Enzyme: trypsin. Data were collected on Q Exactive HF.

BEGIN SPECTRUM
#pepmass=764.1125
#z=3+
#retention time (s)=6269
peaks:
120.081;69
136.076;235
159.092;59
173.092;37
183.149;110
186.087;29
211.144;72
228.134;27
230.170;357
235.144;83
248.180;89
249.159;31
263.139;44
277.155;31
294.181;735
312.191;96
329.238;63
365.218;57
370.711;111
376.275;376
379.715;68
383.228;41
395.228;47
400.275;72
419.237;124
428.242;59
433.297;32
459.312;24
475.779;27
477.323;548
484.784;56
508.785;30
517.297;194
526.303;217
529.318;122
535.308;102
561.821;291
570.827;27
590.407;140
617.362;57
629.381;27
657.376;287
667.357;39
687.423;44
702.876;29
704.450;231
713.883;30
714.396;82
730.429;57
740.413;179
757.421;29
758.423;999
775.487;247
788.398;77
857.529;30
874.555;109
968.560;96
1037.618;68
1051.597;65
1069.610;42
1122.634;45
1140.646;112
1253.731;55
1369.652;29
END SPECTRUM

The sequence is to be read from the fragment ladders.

Taking the precursor at m/z 764.1125 with its charge of 3+, we get a neutral mass of 2289.316 Da.

Start at 19.018 (water plus a proton) and follow the y series from the C-terminus:
y1 376.275: +357.257 = K(+229.16)
y2 477.323: +101.048 = T
y3 590.407: +113.084 = L/I
y4 704.450: +114.043 = N
y5 775.487: +71.037 = A
y6 874.555: +99.068 = V
y7 1037.618: +163.063 = Y
Step from the final y ion to the whole peptide (MH+): 1252.70 = an unassigned stretch

The b series goes from the N-terminus, and its starting value is a proton (1.007):
b1 329.238: +328.231 = V with the terminal +229.16
b2 400.275: +71.037 = A
b3 529.318: +129.043 = E
b4 657.376: +128.058 = Q
b5 758.423: +101.047 = T
b7 968.560: +210.137 = maybe L/I + P; order not shown
b8 1069.610: +101.050 = T
b9 1140.646: +71.036 = A
b10 1253.731: +113.085 = L/I

Sequence with mass gaps: (+229.16)-VAEQT<210.137>TALYVANLTK(+229.16). Leu and Ile weigh the same, so both are written L.

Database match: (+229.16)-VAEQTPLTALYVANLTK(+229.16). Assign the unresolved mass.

210.137 = PL (calculated 210.137)
Calculated mass 2289.335 Da; observed 2289.316 Da.

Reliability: 0.99
Peak labels:
* 136.076 = imm. Y
* 173.092 = int. TA
* 183.149 = int. PL-28
* 186.087 = int. AN
* 211.144 = int. PL
* 228.134 = int. NL
* 230.170 = intact tag
* 235.144 = int. YV-28
* 249.159 = int. LY-28
* 263.139 = int. YV
* 277.155 = int. LY
* 294.181 = int. TPL-18
* 312.191 = int. TPL
* 329.238 = b1
* 376.275 = y1
* 383.228 = int. PLTA
* 400.275 = b2
* 459.312 = y2-18
* 477.323 = y2
* 529.318 = b3
* 590.407 = y3
* 629.381 = a4
* 657.376 = b4
* 687.423 = y4-17
* 704.450 = y4
* 730.429 = a5
* 740.413 = b5-18
* 758.423 = b5
* 775.487 = y5
* 857.529 = y6-17
* 874.555 = y6
* 968.560 = b7
* 1037.618 = y7
* 1051.597 = b8-18
* 1069.610 = b8
* 1122.634 = b9-18
* 1140.646 = b9
* 1253.731 = b10